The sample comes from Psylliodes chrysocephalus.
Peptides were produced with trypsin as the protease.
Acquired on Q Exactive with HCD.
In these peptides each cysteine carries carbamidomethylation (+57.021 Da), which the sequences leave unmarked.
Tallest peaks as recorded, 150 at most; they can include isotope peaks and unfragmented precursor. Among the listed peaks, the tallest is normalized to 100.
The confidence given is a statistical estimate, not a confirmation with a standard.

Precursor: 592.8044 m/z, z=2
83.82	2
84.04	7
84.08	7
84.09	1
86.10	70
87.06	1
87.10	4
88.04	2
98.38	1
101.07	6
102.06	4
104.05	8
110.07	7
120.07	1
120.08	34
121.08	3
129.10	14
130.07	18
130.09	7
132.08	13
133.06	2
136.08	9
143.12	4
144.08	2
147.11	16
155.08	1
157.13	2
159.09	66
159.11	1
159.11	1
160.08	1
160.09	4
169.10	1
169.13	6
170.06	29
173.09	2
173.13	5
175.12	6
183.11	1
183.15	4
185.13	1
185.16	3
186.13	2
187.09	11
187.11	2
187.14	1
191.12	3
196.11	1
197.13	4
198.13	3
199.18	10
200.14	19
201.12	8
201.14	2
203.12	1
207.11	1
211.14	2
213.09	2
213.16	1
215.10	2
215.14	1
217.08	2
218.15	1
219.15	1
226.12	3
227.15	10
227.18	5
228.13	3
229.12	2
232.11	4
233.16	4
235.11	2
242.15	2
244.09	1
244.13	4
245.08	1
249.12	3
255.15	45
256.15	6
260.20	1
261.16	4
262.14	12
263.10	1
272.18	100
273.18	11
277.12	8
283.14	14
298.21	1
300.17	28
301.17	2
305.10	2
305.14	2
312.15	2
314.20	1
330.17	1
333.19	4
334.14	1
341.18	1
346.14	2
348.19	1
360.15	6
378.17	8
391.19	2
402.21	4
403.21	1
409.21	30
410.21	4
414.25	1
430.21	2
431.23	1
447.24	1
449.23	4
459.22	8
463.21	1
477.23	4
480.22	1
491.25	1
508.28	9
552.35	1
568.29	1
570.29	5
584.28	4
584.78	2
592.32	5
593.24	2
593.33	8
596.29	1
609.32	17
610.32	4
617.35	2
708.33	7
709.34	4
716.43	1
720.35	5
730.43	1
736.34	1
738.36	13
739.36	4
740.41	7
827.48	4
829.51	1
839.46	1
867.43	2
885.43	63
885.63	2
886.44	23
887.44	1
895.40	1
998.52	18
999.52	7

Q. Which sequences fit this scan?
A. WLFETVFDK (very high, 99%)

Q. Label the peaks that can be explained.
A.
m/z 147.11: y1
m/z 262.14: y2
m/z 409.21: y3
m/z 508.28: y4
m/z 609.32: y5
m/z 738.36: y6
m/z 885.43: y7
m/z 998.52: y8
m/z 300.17: b2
m/z 447.24: b3
m/z 129.10: y1-H2O
m/z 130.09: y1-NH3
m/z 244.13: y2-H2O
m/z 391.19: y3-H2O
m/z 491.25: y4-NH3
m/z 720.35: y6-H2O
m/z 867.43: y7-H2O
m/z 272.18: a2
m/z 173.13: int. TV-CO
m/z 183.11: int. TV-H2O
m/z 201.12: int. TV
m/z 233.16: int. LF-CO
m/z 235.11: int. FD-CO
m/z 249.12: int. FE-CO
m/z 261.16: int. LF
m/z 263.10: int. FD
m/z 277.12: int. FE
m/z 348.19: int. TVF
m/z 360.15: int. FET-H2O
m/z 378.17: int. FET
m/z 477.23: int. FETV
m/z 84.04: immonium E-H2O
m/z 84.08: immonium K-NH3
m/z 86.10: immonium L/I
m/z 88.04: immonium D
m/z 102.06: immonium E
m/z 120.08: immonium F
m/z 159.09: immonium W
m/z 87.10: immonium L/I M+1
m/z 121.08: immonium F M+1
m/z 273.18: a2 M+1
m/z 301.17: b2 M+1
m/z 410.21: y3 M+1
m/z 610.32: y5 M+1
m/z 886.44: y7 M+1
m/z 887.44: y7 M+2
m/z 999.52: y8 M+1

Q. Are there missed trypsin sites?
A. None were missed.

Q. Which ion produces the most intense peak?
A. m/z 272.18 represents a2, namely the first 2 residues (WL), charge 1+, minus CO.

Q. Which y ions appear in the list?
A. y1, y2, y3, y4, y5, y6, y7 and y8.

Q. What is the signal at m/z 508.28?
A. That peak, m/z 508.28, is y4: the last 4 residues (VFDK), charge 1+.